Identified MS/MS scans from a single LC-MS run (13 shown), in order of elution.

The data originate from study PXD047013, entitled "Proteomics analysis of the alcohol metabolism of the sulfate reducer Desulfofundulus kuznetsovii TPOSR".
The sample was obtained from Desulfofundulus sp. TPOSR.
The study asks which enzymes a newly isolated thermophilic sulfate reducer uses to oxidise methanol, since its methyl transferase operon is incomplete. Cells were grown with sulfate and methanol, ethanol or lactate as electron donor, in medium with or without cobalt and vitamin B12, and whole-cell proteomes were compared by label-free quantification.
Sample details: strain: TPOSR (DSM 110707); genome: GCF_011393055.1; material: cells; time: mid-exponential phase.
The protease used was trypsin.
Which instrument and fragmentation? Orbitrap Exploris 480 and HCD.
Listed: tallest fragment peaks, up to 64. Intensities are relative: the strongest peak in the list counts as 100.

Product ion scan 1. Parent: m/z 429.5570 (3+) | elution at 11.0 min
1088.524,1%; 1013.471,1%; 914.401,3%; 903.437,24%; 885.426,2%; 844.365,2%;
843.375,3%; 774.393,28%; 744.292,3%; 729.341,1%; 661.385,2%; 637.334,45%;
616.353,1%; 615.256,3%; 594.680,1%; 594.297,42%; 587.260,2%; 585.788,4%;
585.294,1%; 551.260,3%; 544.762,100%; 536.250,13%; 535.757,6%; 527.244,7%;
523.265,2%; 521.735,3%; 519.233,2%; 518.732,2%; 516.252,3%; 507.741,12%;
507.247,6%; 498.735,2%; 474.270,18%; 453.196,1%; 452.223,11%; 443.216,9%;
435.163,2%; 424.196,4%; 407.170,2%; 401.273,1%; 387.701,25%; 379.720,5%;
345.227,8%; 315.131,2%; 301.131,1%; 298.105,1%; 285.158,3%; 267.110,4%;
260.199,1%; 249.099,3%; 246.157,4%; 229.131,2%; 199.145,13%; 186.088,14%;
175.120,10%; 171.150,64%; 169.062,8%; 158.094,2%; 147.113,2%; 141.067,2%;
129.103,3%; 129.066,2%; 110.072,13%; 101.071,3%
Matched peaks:
y1 +R: 175.120
y2 +A: 246.157
y3 +V: 345.227
y4 +E: 474.270
y5 +Y: 637.334
y6 +H: 774.393
y6 2+: 387.701
y7 +E: 903.437
y7 2+: 452.223
y8 2+ +Q: 516.252
y9 +G: 1088.524
y9 2+: 544.762
y10 2+ +V: 594.297
b2 +VV: 199.145
y1-NH3: 158.094
y2-NH3: 229.131
y7-H2O: 885.426
y7-H2O 2+: 443.216
y8-H2O 2+: 507.247
y8-NH3 2+: 507.741
y9-H2O 2+: 535.757
y9-NH3 2+: 536.250
y10-H2O 2+: 585.294
y10-NH3 2+: 585.788
a2: 171.150
int GQ: 186.088
int EH-H2O: 249.099
int EH: 267.110
int VGQ: 285.158
int HY: 301.131
int GQE: 315.131
imm. Q: 101.071
imm. H: 110.072
Possible peptides:
  VVGQEHYEVAR (high, 99%)
Mods: none; Matched intensity: 87%; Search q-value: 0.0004

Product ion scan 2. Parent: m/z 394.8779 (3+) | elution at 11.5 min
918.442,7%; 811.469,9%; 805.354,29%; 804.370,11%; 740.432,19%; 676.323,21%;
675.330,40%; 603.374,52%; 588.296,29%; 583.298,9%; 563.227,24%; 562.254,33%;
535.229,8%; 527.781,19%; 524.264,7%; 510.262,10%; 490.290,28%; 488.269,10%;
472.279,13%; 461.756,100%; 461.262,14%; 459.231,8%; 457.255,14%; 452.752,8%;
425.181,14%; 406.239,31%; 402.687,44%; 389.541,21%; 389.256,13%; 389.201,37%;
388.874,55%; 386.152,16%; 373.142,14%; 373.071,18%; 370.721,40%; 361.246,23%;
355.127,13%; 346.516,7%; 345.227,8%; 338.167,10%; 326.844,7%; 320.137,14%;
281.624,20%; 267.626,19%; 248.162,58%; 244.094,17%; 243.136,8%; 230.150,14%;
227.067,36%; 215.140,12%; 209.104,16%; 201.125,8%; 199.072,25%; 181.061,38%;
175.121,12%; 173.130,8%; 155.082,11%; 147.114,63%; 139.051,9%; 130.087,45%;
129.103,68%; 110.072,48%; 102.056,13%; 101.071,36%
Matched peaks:
y1 +K: 147.114
y2 +T: 248.162
y3 +I: 361.246
y4 +E: 490.290
y5 +L: 603.374
y6 +H: 740.432
y6 2+: 370.721
y7 +A: 811.469
y7 2+: 406.239
y9 2+ +DQ: 527.781
b2 +QD: 244.094
y1-H2O: 129.103
y1-NH3: 130.087
y2-H2O: 230.150
y4-H2O: 472.279
y8-H2O 2+: 461.262
y8-NH3 2+: 461.756
b2-NH3: 227.067
b3-NH3: 355.127
b4-H2O: 425.181
b5-NH3: 563.227
b5-H2O 2+: 281.624
b6-H2O: 675.330
b6-H2O 2+: 338.167
b7-H2O: 804.370
b7-NH3: 805.354
b7-H2O 2+: 402.687
b8-NH3: 918.442
b8-H2O 2+: 459.231
a1: 101.071
parent-H2O 3+: 388.874
parent-NH3 3+: 389.201
int AH: 209.104
int IT: 215.140
int LE: 243.136
imm. E: 102.056
imm. H: 110.072
Possible peptides:
  QDQAHLEITK (high, 99%)
Mods: none; Matched intensity: 73%; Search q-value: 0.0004

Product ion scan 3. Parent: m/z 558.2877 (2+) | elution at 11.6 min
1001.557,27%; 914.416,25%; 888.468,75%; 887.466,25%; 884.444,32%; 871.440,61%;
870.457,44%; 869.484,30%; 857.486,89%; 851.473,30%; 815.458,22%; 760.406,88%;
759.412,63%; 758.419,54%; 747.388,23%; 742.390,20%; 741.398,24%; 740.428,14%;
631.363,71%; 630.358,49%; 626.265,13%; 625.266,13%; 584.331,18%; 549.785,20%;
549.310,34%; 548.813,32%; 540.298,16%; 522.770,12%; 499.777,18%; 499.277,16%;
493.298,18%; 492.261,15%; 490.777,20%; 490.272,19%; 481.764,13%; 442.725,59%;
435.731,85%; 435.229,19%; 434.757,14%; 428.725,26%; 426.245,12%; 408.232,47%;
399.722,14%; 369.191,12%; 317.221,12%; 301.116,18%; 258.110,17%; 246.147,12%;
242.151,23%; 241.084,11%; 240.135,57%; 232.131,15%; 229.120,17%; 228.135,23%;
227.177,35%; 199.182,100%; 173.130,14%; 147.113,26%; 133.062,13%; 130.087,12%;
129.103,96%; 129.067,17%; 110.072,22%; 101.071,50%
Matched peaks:
y1 +N: 133.062
y2 +V: 232.131
y3 +H: 369.191
y7: 815.458
y7 2+: 408.232
y10 2+ +GGD: 522.770
b2 +AG: 129.067
b4 +GD: 301.116
b8: 747.388
b9 +H: 884.444
b9 2+: 442.725
b10 2+ +V: 492.261
y7-NH3 2+: 399.722
a2: 101.071
imm. H: 110.072
Possible peptides:
  AGGDPHLVHVN (high, 99%)
Mods: none; Matched intensity: 18%; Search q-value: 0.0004

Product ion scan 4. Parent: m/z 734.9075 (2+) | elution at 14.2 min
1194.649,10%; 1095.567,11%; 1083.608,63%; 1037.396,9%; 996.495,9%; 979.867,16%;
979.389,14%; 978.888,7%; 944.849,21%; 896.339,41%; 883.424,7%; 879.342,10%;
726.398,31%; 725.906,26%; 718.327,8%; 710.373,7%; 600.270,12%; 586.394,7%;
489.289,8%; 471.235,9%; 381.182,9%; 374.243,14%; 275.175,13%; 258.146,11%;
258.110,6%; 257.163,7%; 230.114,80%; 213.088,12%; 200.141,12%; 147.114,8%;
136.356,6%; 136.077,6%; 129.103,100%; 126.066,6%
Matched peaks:
y1 +K: 147.114
y2 +Q: 275.175
y3 +V: 374.243
y5 +LV: 586.394
y10: 1083.608
b3 +EGA: 258.110
b9: 883.424
b10 +L: 996.495
b11 +V: 1095.567
b12 +V: 1194.649
y1-H2O: 129.103
y2-H2O: 257.163
y2-NH3: 258.146
a3: 230.114
parent-H2O 2+: 725.906
parent-NH3 2+: 726.398
int AK: 200.141
Possible peptides:
  EGAKPVDGELVVQK (high, 99%)
Mods: none; Matched intensity: 67%; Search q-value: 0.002

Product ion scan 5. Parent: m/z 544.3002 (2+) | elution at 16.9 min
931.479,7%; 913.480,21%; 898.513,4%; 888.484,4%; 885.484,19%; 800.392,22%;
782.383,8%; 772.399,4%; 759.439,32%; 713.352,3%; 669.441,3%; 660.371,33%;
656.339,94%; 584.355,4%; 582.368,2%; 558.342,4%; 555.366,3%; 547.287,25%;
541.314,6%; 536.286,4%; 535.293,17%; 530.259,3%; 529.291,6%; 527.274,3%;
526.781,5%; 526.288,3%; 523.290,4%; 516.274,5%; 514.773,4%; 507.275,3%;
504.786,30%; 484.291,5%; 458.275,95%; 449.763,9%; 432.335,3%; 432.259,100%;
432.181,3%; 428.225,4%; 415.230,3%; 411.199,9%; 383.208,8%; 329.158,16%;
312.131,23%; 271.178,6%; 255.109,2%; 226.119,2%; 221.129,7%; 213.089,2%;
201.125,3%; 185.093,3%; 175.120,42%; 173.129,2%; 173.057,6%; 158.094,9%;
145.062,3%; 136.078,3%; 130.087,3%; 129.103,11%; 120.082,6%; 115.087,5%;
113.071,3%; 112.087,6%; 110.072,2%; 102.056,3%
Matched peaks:
y1 +R: 175.120
y4 +GSL: 432.259
y5 +D: 547.287
y6 +I: 660.371
y7 +V: 759.439
y8 2+ +R: 458.275
b2 +GD: 173.057
b3 +R: 329.158
b4 +V: 428.225
b5 +I: 541.314
b6 +D: 656.339
b8 +GS: 800.392
b9 +L: 913.480
y1-NH3: 158.094
y2-NH3: 271.178
y4-NH3: 415.230
y5-NH3: 530.259
y8-NH3: 898.513
y8-NH3 2+: 449.763
y9-NH3 2+: 507.275
b3-NH3: 312.131
b4-NH3: 411.199
b8-H2O: 782.383
a2: 145.062
a8: 772.399
a9: 885.484
parent-H2O 2+: 535.293
int SL-CO: 173.129
int SL: 201.125
int DRVI: 484.291
imm. R-NH3: 112.087
Possible peptides:
  GDRVIDGSLR (high, 99%)
Mods: none; Matched intensity: 80%; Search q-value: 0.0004

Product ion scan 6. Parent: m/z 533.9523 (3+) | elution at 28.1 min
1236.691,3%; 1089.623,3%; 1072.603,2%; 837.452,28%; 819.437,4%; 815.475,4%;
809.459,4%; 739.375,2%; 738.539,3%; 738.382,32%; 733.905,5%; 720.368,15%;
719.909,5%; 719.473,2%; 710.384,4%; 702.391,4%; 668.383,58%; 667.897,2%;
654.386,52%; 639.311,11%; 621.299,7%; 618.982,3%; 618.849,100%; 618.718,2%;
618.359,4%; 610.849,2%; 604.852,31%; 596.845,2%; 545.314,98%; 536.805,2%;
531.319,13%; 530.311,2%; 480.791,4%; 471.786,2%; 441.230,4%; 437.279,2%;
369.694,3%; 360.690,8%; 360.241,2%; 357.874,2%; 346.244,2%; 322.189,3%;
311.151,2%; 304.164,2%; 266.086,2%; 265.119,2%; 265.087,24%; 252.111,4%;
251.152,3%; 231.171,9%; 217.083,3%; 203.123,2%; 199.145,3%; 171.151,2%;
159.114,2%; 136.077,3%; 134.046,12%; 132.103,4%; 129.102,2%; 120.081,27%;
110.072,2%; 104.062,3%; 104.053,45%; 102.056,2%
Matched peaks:
y1 +D: 134.046
y2 +M: 265.087
b6: 719.473
b6 2+: 360.241
b8 2+ +PG: 437.279
b9 2+ +S: 480.791
b10 +E: 1089.623
b10 2+: 545.314
b11 +F: 1236.691
b11 2+: 618.849
b12 2+ +V: 668.383
b13 2+ +M: 733.905
b9-H2O 2+: 471.786
b10-NH3: 1072.603
b10-NH3 2+: 536.805
int SE: 217.083
imm. E: 102.056
imm. M: 104.053
imm. F: 120.081
Possible peptides:
  RRPVPIPGSEFVMD (high, 99%)
Mods: none; Matched intensity: 57%; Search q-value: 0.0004

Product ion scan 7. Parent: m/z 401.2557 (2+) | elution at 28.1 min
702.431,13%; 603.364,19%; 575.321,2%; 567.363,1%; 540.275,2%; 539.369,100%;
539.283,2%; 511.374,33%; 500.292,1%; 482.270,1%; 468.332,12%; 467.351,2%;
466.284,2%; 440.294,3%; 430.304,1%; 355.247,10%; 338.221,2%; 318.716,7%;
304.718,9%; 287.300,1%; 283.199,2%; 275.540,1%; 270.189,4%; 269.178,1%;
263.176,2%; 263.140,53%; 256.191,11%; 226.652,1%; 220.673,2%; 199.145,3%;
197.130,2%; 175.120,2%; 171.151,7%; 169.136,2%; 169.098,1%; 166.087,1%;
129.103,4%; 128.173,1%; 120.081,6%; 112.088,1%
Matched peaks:
y1 +F: 166.087
y2 +P: 263.140
y5 +RLA: 603.364
y6 +V: 702.431
b2 +VV: 199.145
b3 +R: 355.247
b4 +L: 468.332
b5 +A: 539.369
b5 2+: 270.189
b6 2+ +P: 318.716
b3-NH3: 338.221
a2: 171.151
a5: 511.374
int AP: 169.098
imm. R-NH3: 112.088
imm. F: 120.081
Possible peptides:
  VVRLAPF (high, 99%)
Mods: none; Matched intensity: 82%; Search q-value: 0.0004

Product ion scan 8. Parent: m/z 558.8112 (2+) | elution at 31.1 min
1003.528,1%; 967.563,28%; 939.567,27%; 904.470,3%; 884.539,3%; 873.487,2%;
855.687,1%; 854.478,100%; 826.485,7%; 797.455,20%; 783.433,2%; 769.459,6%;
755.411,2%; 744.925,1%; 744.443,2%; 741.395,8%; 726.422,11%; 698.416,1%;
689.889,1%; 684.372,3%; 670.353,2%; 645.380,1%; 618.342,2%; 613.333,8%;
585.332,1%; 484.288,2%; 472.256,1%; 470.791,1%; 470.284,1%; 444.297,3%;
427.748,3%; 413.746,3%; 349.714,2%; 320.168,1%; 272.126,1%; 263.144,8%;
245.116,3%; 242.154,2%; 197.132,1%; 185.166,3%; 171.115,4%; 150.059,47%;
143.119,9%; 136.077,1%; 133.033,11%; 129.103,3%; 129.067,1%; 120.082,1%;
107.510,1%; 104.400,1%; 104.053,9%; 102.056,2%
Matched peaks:
y1 +M: 150.059
y2 +L: 263.144
y3 +G: 320.168
y8: 904.470
y9 +V: 1003.528
b4: 484.288
b5 +E: 613.333
b6 +L: 726.422
b7 +A: 797.455
b8 +G: 854.478
b8 2+: 427.748
b9 +L: 967.563
a2: 185.166
a7: 769.459
a8: 826.485
a9: 939.567
int AG: 129.067
int GL-CO: 143.119
int GL: 171.115
imm. E: 102.056
imm. M: 104.053
Possible peptides:
  IVRDELAGLM (high, 99%)
Mods: none; Matched intensity: 81%; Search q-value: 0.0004

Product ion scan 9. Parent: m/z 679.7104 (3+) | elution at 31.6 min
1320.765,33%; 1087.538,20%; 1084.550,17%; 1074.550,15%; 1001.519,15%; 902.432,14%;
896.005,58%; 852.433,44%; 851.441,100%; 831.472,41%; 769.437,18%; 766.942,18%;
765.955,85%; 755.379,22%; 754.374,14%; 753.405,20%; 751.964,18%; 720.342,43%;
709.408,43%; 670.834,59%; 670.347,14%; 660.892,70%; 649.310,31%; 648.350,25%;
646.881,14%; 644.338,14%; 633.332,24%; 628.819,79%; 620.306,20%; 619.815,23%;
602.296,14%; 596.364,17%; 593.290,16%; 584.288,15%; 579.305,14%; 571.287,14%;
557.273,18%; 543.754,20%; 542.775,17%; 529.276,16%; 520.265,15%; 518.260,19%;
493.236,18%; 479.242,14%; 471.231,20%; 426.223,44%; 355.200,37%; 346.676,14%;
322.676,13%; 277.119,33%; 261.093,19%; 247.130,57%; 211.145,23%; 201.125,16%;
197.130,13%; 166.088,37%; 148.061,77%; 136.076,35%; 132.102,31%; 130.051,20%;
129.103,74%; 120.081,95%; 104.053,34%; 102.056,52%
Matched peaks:
y1 +E: 148.061
y2 +V: 247.130
y5 +IME: 620.306
b7: 769.437
b11 2+: 596.364
b12 +E: 1320.765
b12 2+: 660.892
b13 2+ +P: 709.408
b14 2+ +I: 765.955
b15 2+ +M: 831.472
b16 2+ +E: 896.005
y1-H2O: 130.051
y5-H2O: 602.296
int EPIM: 471.231
imm. E: 102.056
imm. M: 104.053
Possible peptides:
  KGQQQAKPVLLEPIMEVE (fairly high, 90%)
Mods: none; Matched intensity: 33%; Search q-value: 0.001

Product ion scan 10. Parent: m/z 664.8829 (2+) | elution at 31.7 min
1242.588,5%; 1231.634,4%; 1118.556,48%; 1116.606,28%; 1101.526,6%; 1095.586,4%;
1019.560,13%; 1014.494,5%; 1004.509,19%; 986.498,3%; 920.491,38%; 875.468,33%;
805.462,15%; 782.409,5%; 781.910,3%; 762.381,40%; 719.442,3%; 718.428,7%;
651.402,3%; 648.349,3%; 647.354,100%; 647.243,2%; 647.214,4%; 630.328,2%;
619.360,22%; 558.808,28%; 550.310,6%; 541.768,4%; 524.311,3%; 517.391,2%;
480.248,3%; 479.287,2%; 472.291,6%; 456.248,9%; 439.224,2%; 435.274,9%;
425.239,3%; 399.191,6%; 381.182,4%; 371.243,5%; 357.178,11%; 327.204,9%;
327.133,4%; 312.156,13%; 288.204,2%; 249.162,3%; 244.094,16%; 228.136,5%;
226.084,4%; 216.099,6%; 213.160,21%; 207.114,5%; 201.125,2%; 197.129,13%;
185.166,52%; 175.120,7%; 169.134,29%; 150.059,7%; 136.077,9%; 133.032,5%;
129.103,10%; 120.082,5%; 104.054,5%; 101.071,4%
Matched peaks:
y1 +R: 175.120
y3 +PV: 371.243
y4 +T: 472.291
y5 +F: 619.360
y6 +V: 718.428
y7 +S: 805.462
y8 +D: 920.491
y9 +V: 1019.560
y10 +P: 1116.606
y10 2+: 558.808
b2 +VI: 213.160
b5 +PVD: 524.311
a2: 185.166
int PVD: 312.156
int PVDS: 399.191
int IPVD: 425.239
imm. F: 120.082
Possible peptides:
  VIPVDSVFTPVR (high, 99%)
Mods: none; Matched intensity: 36%; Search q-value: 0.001

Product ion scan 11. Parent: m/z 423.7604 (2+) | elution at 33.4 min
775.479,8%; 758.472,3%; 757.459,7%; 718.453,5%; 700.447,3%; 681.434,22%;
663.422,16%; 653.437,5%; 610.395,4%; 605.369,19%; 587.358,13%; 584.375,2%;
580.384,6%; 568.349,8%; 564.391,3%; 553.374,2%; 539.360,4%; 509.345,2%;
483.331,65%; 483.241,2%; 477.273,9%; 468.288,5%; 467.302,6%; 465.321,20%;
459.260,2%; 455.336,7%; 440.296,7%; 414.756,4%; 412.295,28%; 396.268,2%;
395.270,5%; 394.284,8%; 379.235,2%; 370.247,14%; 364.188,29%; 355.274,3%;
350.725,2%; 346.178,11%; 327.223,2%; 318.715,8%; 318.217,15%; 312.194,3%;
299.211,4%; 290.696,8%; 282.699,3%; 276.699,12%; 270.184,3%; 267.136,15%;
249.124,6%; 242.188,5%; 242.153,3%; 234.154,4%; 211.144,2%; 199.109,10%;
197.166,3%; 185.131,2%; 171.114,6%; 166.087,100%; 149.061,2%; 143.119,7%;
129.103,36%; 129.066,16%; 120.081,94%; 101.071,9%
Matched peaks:
y1 +F: 166.087
y2 +T: 267.136
y3 +P: 364.188
y4 +L: 477.273
y5 +K: 605.369
y6 +I: 718.453
y7 +G: 775.479
b2 +AG: 129.066
b3 +I: 242.153
b4 +K: 370.247
b5 +L: 483.331
b6 +P: 580.384
b6 2+: 290.696
b7 +T: 681.434
y2-H2O: 249.124
y3-H2O: 346.178
y4-H2O: 459.260
y5-H2O: 587.358
y6-H2O: 700.447
y6-H2O 2+: 350.725
y7-H2O: 757.459
y7-H2O 2+: 379.235
b5-H2O: 465.321
b7-H2O: 663.422
a2: 101.071
a5: 455.336
a7: 653.437
parent-H2O 2+: 414.756
int GI-CO: 143.119
int GI: 171.114
int PT: 199.109
int LP: 211.144
int IK: 242.188
int GIK: 299.211
int LPT: 312.194
int IKL: 355.274
int GIKL: 412.295
imm. F: 120.081
Possible peptides:
  AGIKLPTF (high, 99%)
Mods: none; Matched intensity: 79%; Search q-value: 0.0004

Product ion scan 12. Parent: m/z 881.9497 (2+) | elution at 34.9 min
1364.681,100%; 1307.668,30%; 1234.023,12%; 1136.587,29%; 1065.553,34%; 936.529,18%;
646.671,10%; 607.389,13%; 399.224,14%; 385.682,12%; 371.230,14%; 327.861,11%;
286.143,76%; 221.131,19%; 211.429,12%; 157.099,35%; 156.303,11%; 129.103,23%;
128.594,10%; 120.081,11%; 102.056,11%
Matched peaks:
y5: 607.389
y8 +EEA: 936.529
y9 +E: 1065.553
y10 +A: 1136.587
y12 +GN: 1307.668
y13 +G: 1364.681
b2 +VG: 157.099
b3 +E: 286.143
b4 +I: 399.224
a2: 129.103
a4: 371.230
imm. E: 102.056
imm. F: 120.081
Possible peptides:
  VGEIGGNAEEEASLFIK (fairly high, 90%)
Mods: none; Matched intensity: 81%; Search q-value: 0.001

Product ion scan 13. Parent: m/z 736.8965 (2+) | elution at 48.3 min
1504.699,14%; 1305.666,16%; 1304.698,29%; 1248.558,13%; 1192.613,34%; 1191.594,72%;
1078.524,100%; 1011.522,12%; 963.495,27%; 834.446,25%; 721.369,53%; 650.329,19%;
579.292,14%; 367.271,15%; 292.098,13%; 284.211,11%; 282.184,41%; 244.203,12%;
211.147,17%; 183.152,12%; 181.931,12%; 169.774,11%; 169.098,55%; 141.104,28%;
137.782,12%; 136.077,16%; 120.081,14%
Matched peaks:
y5: 579.292
y6 +A: 650.329
y7 +A: 721.369
y8 +L: 834.446
y9 +E: 963.495
y10 +D: 1078.524
y11 +I: 1191.594
y12 +I: 1304.698
b2 +AP: 169.098
b3 +I: 282.184
a2: 141.104
int PI-CO: 183.152
int PI: 211.147
imm. F: 120.081
Possible peptides:
  APIIDELAAEFAGR (high, 99%)
Mods: none; Matched intensity: 73%; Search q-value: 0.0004